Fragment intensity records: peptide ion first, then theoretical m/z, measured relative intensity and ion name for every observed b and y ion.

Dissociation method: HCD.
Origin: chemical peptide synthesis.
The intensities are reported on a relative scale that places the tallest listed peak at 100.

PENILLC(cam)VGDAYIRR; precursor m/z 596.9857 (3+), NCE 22
175.119   2 <y1+>,
227.103   30 <b2+>,
339.706   14 <y5++>,
341.146   15 <b3+>,
425.730   1 <y7++>,
454.230   14 <b4+>,
475.264   1 <y8++>,
555.280   12 <y9++>,
567.314   8 <b5+>,
611.822   26 <y10++>,
668.364   58 <y11++>,
678.405   2 <y5+>,
680.398   3 <b6+>,
724.906   19 <y12++>,
781.927   100 <y13++>,
807.919   2 <b14++>,
846.448   31 <y14++>,
1111.545   3 <b10+>

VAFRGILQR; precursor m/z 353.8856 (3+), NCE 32
171.113   4 <b2+>,
175.119   26 <y1+>,
303.178   6 <y2+>,
371.738   3 <y6++>,
416.262   12 <y3+>,
445.272   34 <y7++>,
474.282   3 <b4+>,
480.791   100 <y8++>,
529.346   4 <y4+>,
586.367   33 <y5+>

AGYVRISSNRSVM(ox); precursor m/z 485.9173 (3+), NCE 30
129.066   10 <b2+>,
166.053   9 <y1+>,
292.129   2 <b3+>,
533.277   10 <y9++>,
547.299   4 <b5+>,
552.799   2 <b10++>,
582.811   39 <y10++>,
596.315   6 <b11++>,
622.298   3 <y5+>,
645.849   7 <b12++>,
664.343   55 <y11++>,
692.854   100 <y12++>,
709.330   5 <y6+>,
796.362   4 <y7+>,
909.446   2 <y8+>

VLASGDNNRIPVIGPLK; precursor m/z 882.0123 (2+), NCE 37
147.113   41 <y1+>,
213.160   50 <b2+>,
260.197   15 <y2+>,
284.197   11 <b3+>,
357.250   37 <y3+>,
414.271   100 <y4+>,
527.355   29 <y5+>,
610.877   9 <y11++>,
618.838   4 <b12++>,
723.476   33 <y7+>,
740.418   4 <y14++>,
775.936   16 <y15++>,
832.478   4 <y16++>,
927.464   30 <b9+>,
1040.548   17 <b10+>,
1137.601   12 <b11+>,
1220.747   4 <y11+>,
1236.670   31 <b12+>,
1349.754   28 <b13+>,
1392.796   9 <y13+>,
1406.775   30 <b14+>,
1479.828   11 <y14+>,
1550.865   18 <y15+>

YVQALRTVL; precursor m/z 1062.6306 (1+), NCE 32
263.139   23 <b2+>,
391.198   77 <b3+>,
462.235   88 <b4+>,
488.319   20 <y4+>,
575.319   37 <b5+>,
601.403   13 <y5+>,
672.440   19 <y6+>,
731.420   100 <b6+>,
832.468   28 <b7+>,
931.536   48 <b8+>

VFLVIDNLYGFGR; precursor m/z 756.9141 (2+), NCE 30
232.140   10 <y2+>,
247.144   100 <b2+>,
360.228   70 <b3+>,
379.209   4 <y3+>,
436.230   18 <y4+>,
459.297   13 <b4+>,
572.381   3 <b5+>,
599.294   20 <y5+>,
712.378   8 <y6+>,
826.421   25 <y7+>,
941.448   60 <y8+>,
1054.532   87 <y9+>,
1153.600   41 <y10+>,
1266.684   22 <y11+>

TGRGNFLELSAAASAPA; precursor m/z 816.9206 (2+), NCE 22
187.108   7 <y2+>,
258.145   100 <y3+>,
416.214   4 <y5+>,
487.251   5 <y6+>,
494.764   2 <b9++>,
538.280   3 <b10++>,
558.288   3 <y7+>,
573.799   4 <b11++>,
609.317   14 <b12++>,
633.310   2 <b6+>,
644.836   3 <b13++>,
645.320   5 <y8+>,
688.352   6 <b14++>,
723.870   2 <b15++>,
746.394   4 <b7+>,
758.404   2 <y9+>,
772.397   12 <b16++>,
875.437   4 <b8+>,
887.447   1 <y10+>,
988.521   8 <b9+>,
1075.553   4 <b10+>,
1146.590   5 <b11+>,
1147.599   2 <y12+>,
1217.627   8 <b12+>,
1375.696   46 <b14+>,
1446.734   2 <b15+>

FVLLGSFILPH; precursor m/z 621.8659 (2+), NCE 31
156.077   44 <y1+>,
247.144   90 <b2+>,
253.130   100 <y2+>,
360.228   41 <b3+>,
366.214   15 <y3+>,
479.298   6 <y4+>,
626.366   6 <y5+>,
713.398   10 <y6+>,
770.420   37 <y7+>,
883.504   28 <y8+>,
996.588   24 <y9+>

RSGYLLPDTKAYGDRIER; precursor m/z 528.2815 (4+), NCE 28
175.119   5 <y1+>,
287.177   3 <y4++>,
289.158   2 <b5++>,
369.868   2 <y9+++>,
403.551   24 <y10+++>,
454.733   3 <y7++>,
464.225   21 <b4+>,
474.244   81 <y12+++>,
474.917   18 <b13+++>,
490.251   19 <y8++>,
511.939   6 <y13+++>,
554.299   6 <y9++>,
573.347   2 <y4+>,
577.309   68 <b5+>,
604.823   21 <y10++>,
662.336   11 <y11++>,
690.393   27 <b6+>,
710.863   100 <y12++>,
711.872   21 <b13++>,
767.405   3 <y13++>,
902.473   6 <b8+>